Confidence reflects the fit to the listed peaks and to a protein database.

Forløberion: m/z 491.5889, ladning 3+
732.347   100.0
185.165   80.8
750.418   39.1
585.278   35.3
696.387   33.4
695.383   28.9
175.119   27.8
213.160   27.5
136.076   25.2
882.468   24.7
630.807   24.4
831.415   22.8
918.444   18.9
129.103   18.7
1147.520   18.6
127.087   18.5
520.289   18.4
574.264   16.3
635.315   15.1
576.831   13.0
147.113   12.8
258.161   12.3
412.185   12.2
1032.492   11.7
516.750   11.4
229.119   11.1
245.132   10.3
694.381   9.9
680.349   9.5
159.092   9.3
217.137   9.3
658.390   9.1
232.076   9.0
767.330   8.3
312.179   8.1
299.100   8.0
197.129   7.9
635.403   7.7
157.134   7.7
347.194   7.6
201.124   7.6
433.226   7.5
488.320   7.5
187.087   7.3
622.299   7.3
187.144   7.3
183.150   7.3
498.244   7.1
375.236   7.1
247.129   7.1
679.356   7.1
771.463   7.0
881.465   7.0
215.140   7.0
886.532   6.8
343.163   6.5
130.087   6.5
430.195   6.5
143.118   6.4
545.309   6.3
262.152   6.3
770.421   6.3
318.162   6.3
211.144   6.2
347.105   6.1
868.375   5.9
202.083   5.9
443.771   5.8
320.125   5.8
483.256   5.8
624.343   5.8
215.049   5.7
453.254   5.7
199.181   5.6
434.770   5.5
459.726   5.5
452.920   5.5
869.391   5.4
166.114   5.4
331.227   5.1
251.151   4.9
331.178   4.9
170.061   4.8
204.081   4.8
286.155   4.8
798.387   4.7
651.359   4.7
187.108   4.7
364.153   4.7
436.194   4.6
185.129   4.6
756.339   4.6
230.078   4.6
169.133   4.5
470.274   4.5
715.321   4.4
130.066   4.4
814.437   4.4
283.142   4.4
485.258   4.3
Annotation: 175.119 y1 | 312.179 y2 | 498.244 y3 | 585.278 y4 | 732.347 y5 | 831.415 y6 | 918.444 y7 | 459.726 y7 2+ | 1032.492 y8 | 516.750 y8 2+ | 1147.520 y9 | 574.264 y9 2+ | 630.807 y10 2+ | 213.160 b2 | 715.321 y5-NH3 | 622.299 y10-NH3 2+ | 624.343 b6-H2O | 185.165 a2 | 343.163 LDN internal | 430.195 LDNS internal
Plausible peptides:
1. IVLDNSVFSE[+57.0215]HR, 0.80
2. IVLDNSVFSEH[+57.0215]R, 0.05
Same sequence; the site is what is uncertain.

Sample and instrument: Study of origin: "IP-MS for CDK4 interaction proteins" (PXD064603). Sample: Homo sapiens. Flag immunoprecipitation-mass spectrometry was used to find proteins that interact with CDK4, seeking deubiquitinases that control CDK4 stability. HEK-293T cells were transfected with Flag-tagged CDK4 or an empty Flag vector and the anti-Flag pull-downs were compared. Sample conditions: strain: HEK-293T; material: cells; genotype: Flag-CDK4 overexpression; treatment: anti-Flag immunoprecipitation; time: 48 h after transfection; extract: Flag M2-agarose pull-down, SDS-PAGE. enzyme=trypsin. Which instrument and fragmentation? Orbitrap Fusion Lumos and HCD.